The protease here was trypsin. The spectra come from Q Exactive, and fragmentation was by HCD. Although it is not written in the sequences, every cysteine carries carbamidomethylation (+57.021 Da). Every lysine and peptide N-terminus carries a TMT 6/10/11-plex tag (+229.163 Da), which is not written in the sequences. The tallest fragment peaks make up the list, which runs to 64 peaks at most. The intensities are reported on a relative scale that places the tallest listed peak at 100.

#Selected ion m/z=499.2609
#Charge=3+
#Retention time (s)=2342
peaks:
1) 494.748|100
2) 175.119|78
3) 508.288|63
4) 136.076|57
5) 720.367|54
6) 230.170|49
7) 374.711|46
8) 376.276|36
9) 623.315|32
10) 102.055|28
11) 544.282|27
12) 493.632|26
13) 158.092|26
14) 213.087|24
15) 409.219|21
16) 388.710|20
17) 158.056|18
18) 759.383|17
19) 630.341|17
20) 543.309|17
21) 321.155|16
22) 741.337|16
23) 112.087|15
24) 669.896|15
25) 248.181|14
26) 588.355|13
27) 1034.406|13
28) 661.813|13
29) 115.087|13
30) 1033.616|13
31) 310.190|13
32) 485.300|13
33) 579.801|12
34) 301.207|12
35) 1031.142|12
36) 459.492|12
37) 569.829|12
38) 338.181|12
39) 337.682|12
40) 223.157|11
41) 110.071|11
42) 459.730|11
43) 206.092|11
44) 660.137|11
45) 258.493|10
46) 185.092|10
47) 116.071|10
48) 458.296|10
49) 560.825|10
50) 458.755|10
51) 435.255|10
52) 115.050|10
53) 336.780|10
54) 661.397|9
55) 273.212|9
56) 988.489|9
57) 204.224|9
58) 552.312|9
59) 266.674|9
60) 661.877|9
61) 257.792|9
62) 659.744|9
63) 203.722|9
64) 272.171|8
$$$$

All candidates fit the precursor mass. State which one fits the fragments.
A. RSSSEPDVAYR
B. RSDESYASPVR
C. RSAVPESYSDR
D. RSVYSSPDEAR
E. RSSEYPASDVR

A
Count of matched b and y ions: 11 for A, 1 for B, 2 for C, 1 for D and 1 for E.

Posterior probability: 99%
Interpreted peaks:
* 175.119 = y1 +R
* 338.181 = y2 +Y
* 409.219 = y3 +A
* 508.288 = y4 +V
* 623.315 = y5 +D
* 720.367 = y6 +P
* 388.710 = b5++
* 988.489 = b7 +PD
* 494.748 = b7++
* 544.282 = b8++ +V
* 579.801 = b9++ +A
* 158.092 = y1-NH3
* 321.155 = y2-NH3
* 543.309 = b3-NH3
* 630.341 = b4-NH3
* 759.383 = b5-NH3
* 185.092 = int. PD-CO
* 213.087 = int. PD
* 102.055 = E immonium
* 112.087 = R-NH3 immonium
* 136.076 = Y immonium
* 230.170 = whole tag